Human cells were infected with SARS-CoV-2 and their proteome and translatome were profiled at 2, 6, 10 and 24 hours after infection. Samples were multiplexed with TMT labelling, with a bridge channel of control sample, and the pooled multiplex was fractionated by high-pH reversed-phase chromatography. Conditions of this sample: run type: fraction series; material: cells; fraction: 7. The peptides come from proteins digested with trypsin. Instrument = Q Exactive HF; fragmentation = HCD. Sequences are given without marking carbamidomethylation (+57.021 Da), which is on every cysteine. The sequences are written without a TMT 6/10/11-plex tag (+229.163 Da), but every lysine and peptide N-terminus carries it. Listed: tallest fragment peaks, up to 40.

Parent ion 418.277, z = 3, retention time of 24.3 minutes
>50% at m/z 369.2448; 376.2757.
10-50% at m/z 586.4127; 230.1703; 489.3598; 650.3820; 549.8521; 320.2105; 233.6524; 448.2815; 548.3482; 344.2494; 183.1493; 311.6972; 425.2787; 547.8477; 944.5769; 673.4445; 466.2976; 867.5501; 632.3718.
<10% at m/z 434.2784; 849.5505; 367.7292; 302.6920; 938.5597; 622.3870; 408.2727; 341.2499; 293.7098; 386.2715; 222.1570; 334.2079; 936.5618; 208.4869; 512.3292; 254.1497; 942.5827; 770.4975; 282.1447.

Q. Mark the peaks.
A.
376.28 y1 +K
489.36 y2 +I
586.41 y3 +P
293.71 y3^2
673.44 y4 +S
770.50 y5 +P
867.55 y6 +P
434.28 y6^2
386.27 b1 +R
334.21 b4^2 +PPS
466.30 b2-NH3
233.65 b2-NH3^2
650.38 b4-NH3
282.14 PPS internal
230.17 intact tag

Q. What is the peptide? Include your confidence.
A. RPPSPIK
Conf.: 99%

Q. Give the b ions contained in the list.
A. b1 and b4.

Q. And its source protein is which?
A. Ubiquitin-like modifier-activating enzyme 6 (UBA6, A0AVT1), residues 740 to 746.

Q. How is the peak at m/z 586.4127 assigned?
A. m/z 586.4127 represents y3, namely the last 3 residues (PIK), charge 1+.